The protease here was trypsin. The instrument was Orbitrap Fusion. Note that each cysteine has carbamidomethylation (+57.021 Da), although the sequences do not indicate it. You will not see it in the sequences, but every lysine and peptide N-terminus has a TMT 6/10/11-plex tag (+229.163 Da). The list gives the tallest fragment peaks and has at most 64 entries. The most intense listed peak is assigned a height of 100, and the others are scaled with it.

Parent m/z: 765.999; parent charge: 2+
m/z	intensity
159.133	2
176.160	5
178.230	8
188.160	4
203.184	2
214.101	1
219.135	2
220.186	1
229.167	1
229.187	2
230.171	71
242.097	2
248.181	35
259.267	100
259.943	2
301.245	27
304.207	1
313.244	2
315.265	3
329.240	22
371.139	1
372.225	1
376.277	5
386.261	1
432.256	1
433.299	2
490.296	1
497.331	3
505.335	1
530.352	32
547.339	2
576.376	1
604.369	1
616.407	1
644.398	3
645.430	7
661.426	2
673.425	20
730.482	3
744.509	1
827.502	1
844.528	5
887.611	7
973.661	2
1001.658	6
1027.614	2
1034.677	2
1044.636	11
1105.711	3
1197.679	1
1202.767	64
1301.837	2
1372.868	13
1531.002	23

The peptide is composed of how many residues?
8 amino acid residues.

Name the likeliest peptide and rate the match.
* VPAFKPGK [secure, 99%]

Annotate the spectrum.
230.17 -> intact tag; 1202.77 -> y7+; 530.35 -> y3+; 301.25 -> a1+; 1531.00 -> parent+; 329.24 -> b1+; 673.43 -> int PAFK; 887.61 -> y4+; 1001.66 -> b5+; 376.28 -> y1+; 497.33 -> b3+; 644.40 -> b4+; 1105.71 -> y6+; 433.30 -> y2+; 1034.68 -> y5+; 973.66 -> a5+; 827.50 -> int PAFKPG; 616.41 -> a4+; 576.38 -> int AFK

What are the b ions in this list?
b1, b3, b4 and b5.